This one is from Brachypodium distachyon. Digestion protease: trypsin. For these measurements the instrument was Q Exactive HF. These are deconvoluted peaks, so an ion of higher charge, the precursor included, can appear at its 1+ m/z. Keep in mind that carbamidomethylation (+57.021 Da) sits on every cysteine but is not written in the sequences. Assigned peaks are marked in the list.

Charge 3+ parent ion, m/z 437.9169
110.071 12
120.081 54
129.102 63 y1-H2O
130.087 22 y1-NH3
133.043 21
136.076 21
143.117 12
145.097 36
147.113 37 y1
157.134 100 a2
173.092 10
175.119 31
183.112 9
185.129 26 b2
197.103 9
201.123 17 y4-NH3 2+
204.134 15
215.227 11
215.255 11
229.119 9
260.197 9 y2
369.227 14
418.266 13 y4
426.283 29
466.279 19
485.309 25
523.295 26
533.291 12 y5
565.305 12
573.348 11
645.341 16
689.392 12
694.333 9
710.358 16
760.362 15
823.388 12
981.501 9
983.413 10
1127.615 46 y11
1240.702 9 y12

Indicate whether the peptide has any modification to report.
Nope.

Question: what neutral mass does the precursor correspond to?
1310.729 Da = 3 × (m/z − 1.00728).

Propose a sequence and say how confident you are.
ALGRPNGIDGTLK, 99%

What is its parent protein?
Thiamine thiazole synthase, chloroplastic (LOC100841709, I1GTU4), residues 317 to 329.

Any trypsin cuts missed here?
Missed sites: 0.

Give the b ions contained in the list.
b2.

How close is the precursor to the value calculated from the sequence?
The m/z calculates to 437.9175, so the error is -1.4 ppm.